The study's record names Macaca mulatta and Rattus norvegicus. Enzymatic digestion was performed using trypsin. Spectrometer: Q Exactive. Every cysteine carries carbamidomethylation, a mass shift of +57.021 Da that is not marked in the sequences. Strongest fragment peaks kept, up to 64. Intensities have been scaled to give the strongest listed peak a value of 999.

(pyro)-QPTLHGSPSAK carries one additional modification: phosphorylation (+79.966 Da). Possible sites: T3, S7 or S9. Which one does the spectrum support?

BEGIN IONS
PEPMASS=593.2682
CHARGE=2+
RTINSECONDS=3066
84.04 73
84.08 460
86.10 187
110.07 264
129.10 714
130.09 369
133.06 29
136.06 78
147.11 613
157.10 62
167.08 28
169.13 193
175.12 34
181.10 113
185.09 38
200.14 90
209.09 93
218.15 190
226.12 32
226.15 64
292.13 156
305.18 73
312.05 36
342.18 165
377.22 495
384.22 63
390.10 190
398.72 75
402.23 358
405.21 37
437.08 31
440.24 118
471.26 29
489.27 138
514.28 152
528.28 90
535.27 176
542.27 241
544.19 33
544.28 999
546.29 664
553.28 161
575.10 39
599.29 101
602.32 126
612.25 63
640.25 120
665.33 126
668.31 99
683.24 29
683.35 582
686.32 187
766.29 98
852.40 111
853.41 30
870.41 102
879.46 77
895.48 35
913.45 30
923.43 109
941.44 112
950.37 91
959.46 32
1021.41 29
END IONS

The observation of b3 at 390.10, y6 at 546.29 and y7 at 683.35 is consistent with T3 and inconsistent with S7. y4 at 402.23, y6 at 546.29 and y7 at 683.35 can be matched with the modification on T3, but not with it on S9. T3 is the site: (pyro)-QPT(ph)LHGSPSAK.

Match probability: 0.99
Annotated peaks: 84.04 = a1, 84.08 = imm K-NH3, 86.10 = imm L/I, 110.07 = imm H, 129.10 = y1-H2O, 130.09 = y1-NH3, 147.11 = y1, 157.10 = int SP-CO, 167.08 = int SP-H2O, 181.10 = a2, 185.09 = int SP, 200.14 = y2-H2O, 209.09 = b2, 218.15 = y2, 292.13 = b3-H3PO4, 305.18 = y3, 342.18 = y7++, 384.22 = y4-H2O, 390.10 = b3, 398.72 = y8++, 402.23 = y4, 405.21 = b4-H3PO4, 440.24 = y9-H3PO4++, 471.26 = y5-H2O, 489.27 = y5, 528.28 = y6-H2O, 542.27 = b5-H3PO4, 544.28 = p-H3PO4++, 546.29 = y6, 599.29 = b6-H3PO4, 612.25 = a5, 640.25 = b5, 665.33 = y7-H2O, 683.35 = y7, 686.32 = b7-H3PO4, 766.29 = b7-H2O, 870.41 = b9-H3PO4, 879.46 = y9-H3PO4, 941.44 = b10-H3PO4, 950.37 = b9-H2O, 1021.41 = b10-H2O